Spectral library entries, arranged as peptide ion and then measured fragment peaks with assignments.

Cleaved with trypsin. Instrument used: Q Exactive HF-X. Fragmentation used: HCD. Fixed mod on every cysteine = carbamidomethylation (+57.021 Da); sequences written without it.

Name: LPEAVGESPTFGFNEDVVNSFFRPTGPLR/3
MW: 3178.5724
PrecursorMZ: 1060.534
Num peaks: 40
227.103 17 PE internal
298.139 32 PEA internal
304.986 5
340.186 18 b3
369.213 7 TGPL internal
383.228 7 a4
397.207 22 PEAV internal
411.223 30 b4
482.297 21 a5
510.291 18 b5
567.313 5 b6
583.266 6
640.378 4 y6
670.295 6
696.359 11 b7
745.415 13 y13++
783.388 9 b8
802.919 5 y14++
829.076 5
924.467 6 y16++
1022.847 9
1023.164 21
1026.518 16 y18++
1100.051 12 y19++
1150.562 6 y20++
1190.589 6 y21-NH3++
1199.108 76 y21++
1234.094 5 y22-NH3++
1242.606 59 y22++
1298.115 4 y23-H2O++
1307.144 16 y23++
1326.637 6 y24-H2O++
1327.620 6
1335.638 100 y24++
1385.171 32 y25++
1420.727 19 y26++
1421.191 24
1476.680 5
1485.210 14 y27++
1489.817 5 y13
Estimated probability: 0.99